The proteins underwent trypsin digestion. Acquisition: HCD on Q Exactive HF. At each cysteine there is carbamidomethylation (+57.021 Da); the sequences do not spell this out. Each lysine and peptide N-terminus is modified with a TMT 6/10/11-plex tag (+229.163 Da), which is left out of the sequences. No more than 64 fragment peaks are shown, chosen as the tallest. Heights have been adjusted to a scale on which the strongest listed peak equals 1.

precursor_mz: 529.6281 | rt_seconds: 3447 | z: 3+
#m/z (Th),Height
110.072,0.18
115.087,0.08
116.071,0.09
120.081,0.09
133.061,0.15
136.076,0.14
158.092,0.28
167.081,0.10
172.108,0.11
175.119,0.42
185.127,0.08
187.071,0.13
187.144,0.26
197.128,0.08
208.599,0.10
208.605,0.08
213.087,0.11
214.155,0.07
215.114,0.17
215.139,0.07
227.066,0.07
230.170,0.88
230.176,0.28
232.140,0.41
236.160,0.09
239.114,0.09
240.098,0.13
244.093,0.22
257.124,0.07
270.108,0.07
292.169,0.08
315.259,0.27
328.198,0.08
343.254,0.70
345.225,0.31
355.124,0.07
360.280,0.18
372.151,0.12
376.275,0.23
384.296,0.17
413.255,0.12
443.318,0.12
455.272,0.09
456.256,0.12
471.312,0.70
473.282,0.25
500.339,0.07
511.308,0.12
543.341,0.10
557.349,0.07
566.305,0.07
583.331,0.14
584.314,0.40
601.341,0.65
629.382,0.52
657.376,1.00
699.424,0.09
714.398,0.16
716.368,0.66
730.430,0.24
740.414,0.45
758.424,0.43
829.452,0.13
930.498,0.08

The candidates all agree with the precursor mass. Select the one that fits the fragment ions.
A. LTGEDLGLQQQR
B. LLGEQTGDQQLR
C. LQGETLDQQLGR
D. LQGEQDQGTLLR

Answer: C

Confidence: 0.99
Peak assignments:
  175.12 y1
  232.14 y2
  345.23 y3
  473.28 y4
  601.34 y5
  716.37 y6
  829.45 y7
  930.50 y8
  343.25 b1
  471.31 b2
  657.38 b4
  758.42 b5
  158.09 y1-NH3
  215.11 y2-NH3
  328.20 y3-NH3
  455.27 y4-H2O
  456.26 y4-NH3
  584.31 y5-NH3
  511.31 b3-NH3
  740.41 b5-H2O
  315.26 a1
  443.32 a2
  500.34 a3
  629.38 a4
  730.43 a5
  187.07 int. GE
  187.14 int. TL-CO
  197.13 int. TL-H2O
  215.14 int. TL
  244.09 int. DQ
  257.12 int. QQ
  372.15 int. DQQ
  230.17 intact tag